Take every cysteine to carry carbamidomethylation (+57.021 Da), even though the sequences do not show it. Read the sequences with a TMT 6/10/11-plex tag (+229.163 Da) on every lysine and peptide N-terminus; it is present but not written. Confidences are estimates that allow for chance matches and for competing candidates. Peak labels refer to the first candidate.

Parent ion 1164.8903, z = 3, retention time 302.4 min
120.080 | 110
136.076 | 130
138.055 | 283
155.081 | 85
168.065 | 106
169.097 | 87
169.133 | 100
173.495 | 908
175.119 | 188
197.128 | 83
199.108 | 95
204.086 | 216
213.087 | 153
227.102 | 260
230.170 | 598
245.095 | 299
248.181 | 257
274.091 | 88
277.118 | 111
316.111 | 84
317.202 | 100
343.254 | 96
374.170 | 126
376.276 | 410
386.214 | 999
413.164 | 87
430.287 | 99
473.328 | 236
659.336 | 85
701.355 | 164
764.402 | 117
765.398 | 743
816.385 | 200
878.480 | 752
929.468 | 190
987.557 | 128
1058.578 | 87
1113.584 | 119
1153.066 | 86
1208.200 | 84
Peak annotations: 175.12: y1 +R, 386.21: y3 +PN, 701.36: y6 +TVD, 816.39: y7 +D, 929.47: y8 +L, 1113.58: y10 +AI, 317.20: b1 +S, 430.29: b2 +L, 765.40: b5 +GYD, 878.48: b6 +L, 1058.58: b8-CH4SO, 199.11: internal EP-CO, 213.09: internal PD, 227.10: internal EP, 245.10: internal PM(+15.99), 277.12: internal EF, 316.11: internal EEG, 374.17: internal PEF, 413.16: internal EGEP, 120.08: imm(F), 136.08: imm(Y), 230.17: intact tag
Likeliest peptide: SLGYDLPM(+15.99)VEEGEPDPEFEAILDTVDPNR [highly likely, 90%]
Modifications: oxidation on M8; Error: -0.1 ppm; Share of listed intensity explained: 62%; Backbone bonds with an ion: 10 of 28; Precursor neutral mass: 3491.649 Da; Residues the ladder does not order: G3-D5, P7-E19, A20-I21, T24-D26, P27-N28

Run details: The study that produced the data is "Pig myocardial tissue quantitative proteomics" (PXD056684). The origin of the sample is Sus scrofa domesticus. Sample conditions: strain: Large White; material: myocardial tissue. Protease for the digest: trypsin. Instrument and fragmentation method: Orbitrap Fusion, HCD.